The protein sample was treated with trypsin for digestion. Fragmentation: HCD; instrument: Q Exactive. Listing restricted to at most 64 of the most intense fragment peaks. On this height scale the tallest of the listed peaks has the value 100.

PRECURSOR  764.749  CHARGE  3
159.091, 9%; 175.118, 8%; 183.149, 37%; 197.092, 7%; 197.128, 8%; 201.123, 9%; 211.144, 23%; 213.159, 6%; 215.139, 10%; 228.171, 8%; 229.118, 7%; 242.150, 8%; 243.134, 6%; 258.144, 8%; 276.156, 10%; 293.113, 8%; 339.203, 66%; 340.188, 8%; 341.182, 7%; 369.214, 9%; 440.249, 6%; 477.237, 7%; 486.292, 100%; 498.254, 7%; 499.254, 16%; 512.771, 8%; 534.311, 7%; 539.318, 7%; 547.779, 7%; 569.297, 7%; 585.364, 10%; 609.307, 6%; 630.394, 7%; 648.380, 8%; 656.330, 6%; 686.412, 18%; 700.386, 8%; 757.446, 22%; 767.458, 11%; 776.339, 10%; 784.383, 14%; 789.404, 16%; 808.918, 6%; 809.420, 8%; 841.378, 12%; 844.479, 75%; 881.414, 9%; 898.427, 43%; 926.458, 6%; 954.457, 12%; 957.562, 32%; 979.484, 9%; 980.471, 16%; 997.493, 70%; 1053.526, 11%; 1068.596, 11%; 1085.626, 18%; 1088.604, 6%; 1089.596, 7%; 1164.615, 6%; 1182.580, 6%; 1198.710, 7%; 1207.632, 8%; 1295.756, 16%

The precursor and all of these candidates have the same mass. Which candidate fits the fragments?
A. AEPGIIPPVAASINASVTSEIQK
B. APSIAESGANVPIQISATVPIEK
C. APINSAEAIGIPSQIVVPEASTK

(B)
Matches among the b and y ions: 0 for A, 19 for B and 0 for C.

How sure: high, 90%
Fragment matches: 486.292 y(4), 844.479 y(8), 997.493 b(11), 339.203 int. PIQ, 898.427 b(10), 183.149 int. PI-CO, 957.562 y(9), 211.144 int. PI, 757.446 y(7), 686.412 y(6), 1085.626 y(10), 1295.756 y(12), 980.471 b(11)-NH3, 784.383 b(9), 1068.596 y(10)-NH3, 276.156 y(2), 585.364 y(5), 215.139 int. IE-CO, 979.484 b(11)-H2O, 369.214 b(4), 201.123 int. SI, 881.414 b(10)-NH3, 242.150 int. IQ, 648.380 y(12)^2, 258.144 y(2)-H2O, 197.128 int. VP, 340.188 int. PIE, 1207.632 b(13), 534.311 y(10)-H2O^2, 539.318 int. PIQIS, 569.297 b(6), 498.254 int. PSIAE, 1198.710 y(11), 656.330 b(7), 243.134 int. IE, 440.249 b(5)